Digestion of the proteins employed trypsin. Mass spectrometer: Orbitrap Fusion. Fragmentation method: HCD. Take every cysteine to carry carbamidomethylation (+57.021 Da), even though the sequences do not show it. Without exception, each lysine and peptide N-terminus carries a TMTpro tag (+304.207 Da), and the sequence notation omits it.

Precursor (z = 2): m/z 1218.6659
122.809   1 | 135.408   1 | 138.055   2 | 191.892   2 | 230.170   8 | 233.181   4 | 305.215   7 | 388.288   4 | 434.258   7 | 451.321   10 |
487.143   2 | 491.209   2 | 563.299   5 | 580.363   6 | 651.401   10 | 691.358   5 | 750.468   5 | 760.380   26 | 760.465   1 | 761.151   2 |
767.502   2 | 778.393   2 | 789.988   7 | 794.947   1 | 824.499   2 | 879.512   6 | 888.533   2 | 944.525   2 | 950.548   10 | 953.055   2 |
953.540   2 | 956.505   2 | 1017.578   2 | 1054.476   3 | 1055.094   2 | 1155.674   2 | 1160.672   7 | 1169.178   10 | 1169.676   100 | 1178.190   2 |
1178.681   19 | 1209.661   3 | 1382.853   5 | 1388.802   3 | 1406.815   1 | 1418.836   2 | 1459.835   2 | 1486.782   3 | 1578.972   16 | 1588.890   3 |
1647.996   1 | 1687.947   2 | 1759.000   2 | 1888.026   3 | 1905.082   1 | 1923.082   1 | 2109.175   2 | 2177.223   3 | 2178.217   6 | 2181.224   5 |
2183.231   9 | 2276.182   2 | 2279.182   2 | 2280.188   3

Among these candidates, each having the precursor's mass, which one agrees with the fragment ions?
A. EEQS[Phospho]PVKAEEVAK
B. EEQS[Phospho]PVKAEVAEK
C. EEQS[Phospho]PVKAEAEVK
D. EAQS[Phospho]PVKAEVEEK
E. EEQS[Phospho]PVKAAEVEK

Final answer: B, EEQS[Phospho]PVKAEVAEK. For the b and y ions, the match counts are 12 for A, 14 for B, 12 for C, 3 for D and 12 for E.

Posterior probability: 99%
Annotated peaks: 1169.68 (p-H3PO4 2+); 760.38 (b4-H3PO4); 1578.97 (y9); 950.55 (y6); 451.32 (y1); 651.40 (y3); 434.26 (b1); 789.99 (y9 2+); 305.22 (intact tag); 580.36 (y2); 879.51 (y5); 691.36 (b3); 1382.85 (y7); 750.47 (y4); 563.30 (b2); 1209.66 (p-H2O 2+); 1054.48 (b6); 1888.03 (b12-H3PO4); 1388.80 (b7-H3PO4); 1588.89 (b9-H3PO4); 1486.78 (b7); 1759.00 (b11-H3PO4); 956.51 (b6-H3PO4); 1687.95 (b10-H3PO4); 953.06 (y12-H3PO4 2+); 888.53 (y11-H3PO4 2+); 944.53 (b12-H3PO4 2+); 1459.84 (b8-H3PO4); 824.50 (y10-H3PO4 2+); 1648.00 (y10-H3PO4); 1905.08 (y12-H3PO4); 794.95 (b9-H3PO4 2+)